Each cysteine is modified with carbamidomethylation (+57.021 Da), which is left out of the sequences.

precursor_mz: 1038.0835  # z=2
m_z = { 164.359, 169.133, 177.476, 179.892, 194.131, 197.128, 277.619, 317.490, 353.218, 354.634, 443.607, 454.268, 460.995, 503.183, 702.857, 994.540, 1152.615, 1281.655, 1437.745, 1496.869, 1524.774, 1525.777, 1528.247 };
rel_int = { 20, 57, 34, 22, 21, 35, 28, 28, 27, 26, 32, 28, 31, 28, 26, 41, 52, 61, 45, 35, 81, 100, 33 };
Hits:
  IKPVISGVEGTGTTTSSLTVK | fairly high, 90%
Modified residues: none
Calculated monoisotopic mass: 2074.1522 Da
Error: +0.1 ppm
Explained intensity: 46%
Backbone bonds with an ion: 5 of 20
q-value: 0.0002
Protein match: Candidate pectin or pectate lyase (Fjoh_1231, A5FKK5)
Location: 87-107
Taxon: Flavobacterium johnsoniae
Precursor neutral mass: 2074.152 Da
Order taken from the database: I1-I5, G7-V8, G10-T11, G12-K21
Identified fragments:
| m/z | ion |
|---|---|
| 454.268 | int(PVISG) |
| 994.540 | y10 |
| 1152.615 | y12 |
| 1281.655 | y13 |
| 1437.745 | y15 |
| 1524.774 | y16 |
| 1525.777 | y16 isotope |

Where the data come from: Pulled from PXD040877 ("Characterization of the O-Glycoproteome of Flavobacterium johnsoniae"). Sample species: Flavobacterium johnsoniae UW101. Recorded for this sample: strain: UW101; extract: SDS-PAGE gel bands, trypsin digest. Peptides were generated by digestion with trypsin. These spectra were measured on Orbitrap Fusion Lumos.